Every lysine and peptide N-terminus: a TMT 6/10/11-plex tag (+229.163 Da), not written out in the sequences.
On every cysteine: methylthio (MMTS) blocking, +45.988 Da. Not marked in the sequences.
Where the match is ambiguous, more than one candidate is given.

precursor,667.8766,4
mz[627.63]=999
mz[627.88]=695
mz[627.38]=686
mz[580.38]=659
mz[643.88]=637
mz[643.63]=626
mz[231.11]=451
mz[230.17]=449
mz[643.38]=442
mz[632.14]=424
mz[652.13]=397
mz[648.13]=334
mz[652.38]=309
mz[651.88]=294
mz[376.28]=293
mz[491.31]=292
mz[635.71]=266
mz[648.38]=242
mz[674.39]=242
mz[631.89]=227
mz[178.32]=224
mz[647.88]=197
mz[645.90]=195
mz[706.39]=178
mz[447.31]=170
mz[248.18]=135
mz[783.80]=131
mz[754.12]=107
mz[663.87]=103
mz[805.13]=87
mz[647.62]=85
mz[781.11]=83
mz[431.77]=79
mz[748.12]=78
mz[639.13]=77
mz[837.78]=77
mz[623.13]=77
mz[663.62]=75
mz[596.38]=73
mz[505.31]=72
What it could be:
1. KSTSFM(ox)SVS(ph)PSKEIK | fair
2. KSTSFM(ox)S(ph)VSPSKEIK | speculative
Same sequence; the site is what is uncertain.
Interpreted peaks for the first candidate: 230.17: tag ion, 376.28: y1, 431.77: b4++, 505.31: b5++, 580.38: y6++, 643.38: prec-H3PO4++++, 643.63: prec-H3PO4++++ M+1, 643.88: prec-H3PO4++++ M+2, 651.88: prec-CH4SO++++, 652.13: prec-CH4SO++++ M+1, 652.38: prec-CH4SO++++ M+2, 663.62: prec-NH3++++, 663.87: y7++, 706.39: b9-H3PO4++

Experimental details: Derived from Mus musculus. Recorded for this sample: strain: C57BL/6J; material: quadriceps muscle; extract: TiO2 phosphopeptide enrichment (acetyl-lysine flow-through); sex: male; mixed groups: young, aged, aged + Corylin, pooled reference. Peptides were produced with trypsin as the protease. What were the spectra measured on? Orbitrap Fusion Lumos.